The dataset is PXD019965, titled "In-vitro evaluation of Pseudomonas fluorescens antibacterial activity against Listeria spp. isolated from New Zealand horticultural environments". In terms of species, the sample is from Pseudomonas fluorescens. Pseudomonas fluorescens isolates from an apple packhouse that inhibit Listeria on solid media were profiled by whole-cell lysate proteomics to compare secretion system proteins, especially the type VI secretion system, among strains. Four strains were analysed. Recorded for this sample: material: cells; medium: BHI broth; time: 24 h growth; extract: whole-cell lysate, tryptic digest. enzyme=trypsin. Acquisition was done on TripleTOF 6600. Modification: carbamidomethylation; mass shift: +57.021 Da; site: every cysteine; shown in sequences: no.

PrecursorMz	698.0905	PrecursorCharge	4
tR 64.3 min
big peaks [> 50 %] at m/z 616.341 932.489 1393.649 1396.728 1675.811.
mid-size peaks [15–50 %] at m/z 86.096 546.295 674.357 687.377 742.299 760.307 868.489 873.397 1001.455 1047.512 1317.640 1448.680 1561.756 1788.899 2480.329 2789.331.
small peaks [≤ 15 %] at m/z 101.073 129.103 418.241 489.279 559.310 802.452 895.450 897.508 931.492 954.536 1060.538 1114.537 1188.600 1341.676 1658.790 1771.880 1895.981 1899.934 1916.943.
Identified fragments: Imm-L/I 86.096, Imm-Q 101.073, y4 418.241, y5 489.279, y6 546.295, y7 674.357, b7-H2O 742.299, b7 760.307, y8 802.452, b8 873.397, y9 931.492, b9 1001.455, y10 1060.538, b10 1114.537, y11 1188.600, y12 1317.640, b12 1341.676, y13 1448.680, y14 1561.756, y15-NH3 1658.790, y15 1675.811, y16-NH3 1771.880, y16 1788.899, y17-NH3 1899.934, y17 1916.943, precursor 2789.331
Assignment: AKDENDSLQLNLMEQEEKQGATAAR
Confidence: 99%
Mods: none
Elemental formula: C113H189N35O45S
Monoisotopic mass: 2788.3298 Da
Error: +1.1 ppm
Bonds covered: 15 of 24
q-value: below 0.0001
Precursor neutral mass: 2788.333 Da